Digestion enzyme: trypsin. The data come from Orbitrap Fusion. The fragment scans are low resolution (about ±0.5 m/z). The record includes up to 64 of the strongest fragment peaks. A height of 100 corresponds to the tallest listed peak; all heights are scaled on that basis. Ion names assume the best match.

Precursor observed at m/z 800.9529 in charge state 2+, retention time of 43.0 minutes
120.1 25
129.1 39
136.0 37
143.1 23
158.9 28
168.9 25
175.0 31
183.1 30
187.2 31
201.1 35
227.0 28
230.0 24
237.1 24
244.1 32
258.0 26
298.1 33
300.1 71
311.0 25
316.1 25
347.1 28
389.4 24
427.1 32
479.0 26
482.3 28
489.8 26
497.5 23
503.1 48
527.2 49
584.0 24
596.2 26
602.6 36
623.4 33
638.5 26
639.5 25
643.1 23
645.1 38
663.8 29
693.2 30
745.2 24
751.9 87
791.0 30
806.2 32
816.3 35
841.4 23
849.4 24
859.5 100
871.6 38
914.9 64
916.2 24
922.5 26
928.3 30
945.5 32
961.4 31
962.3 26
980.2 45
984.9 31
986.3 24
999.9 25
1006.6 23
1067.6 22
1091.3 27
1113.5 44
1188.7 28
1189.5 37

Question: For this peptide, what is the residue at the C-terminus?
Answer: Lysine, written K.

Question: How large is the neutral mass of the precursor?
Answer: (m/z − 1.00728) × 2 = 1599.891 Da.

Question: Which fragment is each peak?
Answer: 129.1 = y(1)-H2O | 158.9 = a(2) | 168.9 = b(2)-H2O | 187.2 = b(2) | 258.0 = y(2)-H2O | 300.1 = b(3) | 389.4 = y(3) | 527.2 = b(5) | 961.4 = y(8) | 1113.5 = b(10) | 1188.7 = y(10)

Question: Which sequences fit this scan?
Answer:
- DALINLISC[+57.0215]LVLEK: confident

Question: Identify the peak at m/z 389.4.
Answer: The m/z 389.4 peak is y(3), meaning the last 3 residues (LEK), charge 1+.

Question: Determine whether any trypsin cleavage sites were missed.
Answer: None present.